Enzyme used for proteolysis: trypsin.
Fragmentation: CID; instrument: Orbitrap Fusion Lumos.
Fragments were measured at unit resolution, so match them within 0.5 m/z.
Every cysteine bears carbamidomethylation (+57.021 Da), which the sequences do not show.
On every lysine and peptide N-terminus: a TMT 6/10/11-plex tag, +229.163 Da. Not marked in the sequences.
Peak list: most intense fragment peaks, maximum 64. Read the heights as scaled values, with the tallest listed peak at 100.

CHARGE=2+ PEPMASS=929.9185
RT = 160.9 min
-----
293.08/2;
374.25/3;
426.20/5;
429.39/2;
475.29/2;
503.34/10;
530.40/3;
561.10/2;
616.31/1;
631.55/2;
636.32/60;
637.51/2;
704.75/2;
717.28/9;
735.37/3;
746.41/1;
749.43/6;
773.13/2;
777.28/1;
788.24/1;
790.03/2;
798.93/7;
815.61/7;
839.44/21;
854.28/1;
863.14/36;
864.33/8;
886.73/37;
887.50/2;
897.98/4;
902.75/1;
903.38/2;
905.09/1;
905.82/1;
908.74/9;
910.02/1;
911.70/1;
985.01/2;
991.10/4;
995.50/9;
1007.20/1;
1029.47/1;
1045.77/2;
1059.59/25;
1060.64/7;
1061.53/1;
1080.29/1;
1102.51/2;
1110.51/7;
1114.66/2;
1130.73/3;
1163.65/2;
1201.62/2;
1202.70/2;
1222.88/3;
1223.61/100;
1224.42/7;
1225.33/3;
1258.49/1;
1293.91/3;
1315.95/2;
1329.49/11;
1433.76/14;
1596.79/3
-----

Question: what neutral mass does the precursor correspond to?
The neutral mass is 1857.822 Da, from (m/z − 1.00728) × 2.

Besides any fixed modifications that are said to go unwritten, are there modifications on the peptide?
No, nothing to report.

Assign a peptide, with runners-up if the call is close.
MAEESSMDLPIYED (secure)

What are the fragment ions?
- 426.20: y3
- 636.32: y5
- 1110.51: b8
- 1223.61: b9
- 1433.76: b11
- 1596.79: b12
- 995.50: y8 or b7
- 637.51: y5 isotope
- 1224.42: b9 isotope